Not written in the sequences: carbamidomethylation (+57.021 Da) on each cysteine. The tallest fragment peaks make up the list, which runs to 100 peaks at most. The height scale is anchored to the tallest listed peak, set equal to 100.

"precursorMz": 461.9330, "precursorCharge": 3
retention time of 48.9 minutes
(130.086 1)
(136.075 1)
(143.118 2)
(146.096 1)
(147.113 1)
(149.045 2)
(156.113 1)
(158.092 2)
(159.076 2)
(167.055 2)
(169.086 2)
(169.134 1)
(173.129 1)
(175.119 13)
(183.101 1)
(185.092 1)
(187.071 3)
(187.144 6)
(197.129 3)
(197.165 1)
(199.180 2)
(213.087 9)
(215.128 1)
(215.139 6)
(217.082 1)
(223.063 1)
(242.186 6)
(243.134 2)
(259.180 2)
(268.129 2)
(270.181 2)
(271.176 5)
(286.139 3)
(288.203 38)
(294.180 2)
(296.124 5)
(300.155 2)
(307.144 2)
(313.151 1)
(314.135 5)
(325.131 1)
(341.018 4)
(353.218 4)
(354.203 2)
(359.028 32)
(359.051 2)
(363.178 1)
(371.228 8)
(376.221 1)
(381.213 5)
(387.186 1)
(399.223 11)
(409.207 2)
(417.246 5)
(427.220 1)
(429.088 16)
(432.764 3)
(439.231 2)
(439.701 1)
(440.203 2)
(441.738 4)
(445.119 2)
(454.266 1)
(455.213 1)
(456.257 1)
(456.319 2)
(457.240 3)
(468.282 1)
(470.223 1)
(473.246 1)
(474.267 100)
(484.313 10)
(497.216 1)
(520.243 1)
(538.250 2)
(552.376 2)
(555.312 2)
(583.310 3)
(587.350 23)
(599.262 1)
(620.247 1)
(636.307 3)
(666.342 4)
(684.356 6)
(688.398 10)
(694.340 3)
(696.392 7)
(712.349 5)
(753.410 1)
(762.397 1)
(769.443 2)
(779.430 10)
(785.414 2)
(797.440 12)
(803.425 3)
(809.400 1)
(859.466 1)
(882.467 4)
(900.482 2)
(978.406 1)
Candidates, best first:
* LKELPDTLGELR, probability 0.99
Error: +0.2 ppm
Matched intensity: 69%
Bond coverage: 10 of 11
Source protein: E3 ubiquitin-protein ligase LRSAM1 (Lrsam1, Q80ZI6)
Position in protein: 139-150
Species: Mus musculus
Neutral mass: 1382.777 Da
Annotation:
* 474.267 = y4+
* 288.203 = y2+
* 587.350 = y5+
* 175.119 = y1+
* 797.440 = b7+
* 399.223 = b7++
* 779.430 = b7-H2O+
* 688.398 = y6+
* 484.313 = b4+
* 213.087 = internal PD
* 371.228 = b3+
* 696.392 = b6+
* 215.139 = internal TL
* 187.144 = internal TL-CO
* 242.186 = b2+
* 314.135 = internal PDT
* 271.176 = y2-NH3+
* 417.246 = y3+
* 296.124 = internal PDT-H2O
* 353.218 = b3-H2O+
* 882.467 = y8-H2O+
* 441.738 = y8-H2O++
* 803.425 = y7+
* 457.240 = y4-NH3+
* 187.071 = internal GE
* 197.129 = internal TL-H2O
* 785.414 = y7-H2O+
* 243.134 = internal EL
* 300.155 = internal LGE
* 769.443 = a7+
* 294.180 = y5++
* 456.319 = a4+
* 158.092 = y1-NH3+
* 900.482 = y8+
* 159.076 = internal GE-CO
* 354.203 = b3-NH3+
* 456.257 = precursor-NH3+++
* 455.213 = internal ELPD
* 185.092 = internal PD-CO
* 387.186 = internal DTLG
* 468.282 = internal KELP
* 217.082 = internal DT
* 427.220 = internal LPDT

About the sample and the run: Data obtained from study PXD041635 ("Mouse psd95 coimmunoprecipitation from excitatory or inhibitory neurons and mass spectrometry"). The sample under study is from Mus musculus. The study identifies PSD95-associated proteins in excitatory versus inhibitory neurons of mouse brain. A Cre-dependent PSD95-GFP knock-in was expressed in CaMKII-positive excitatory or vGAT-positive inhibitory neurons, and PSD95 complexes were pulled down with a GFP nanobody for proteomic analysis. Sample conditions: genotype: PSD95-GFP knock-in, Cre in vGAT inhibitory neurons; neuron type: inhibitory; extract: GFP nanobody pull-down of PSD95 complexes. Proteins were cut into peptides with trypsin. The instrument in this experiment was LTQ; ions were fragmented by HCD.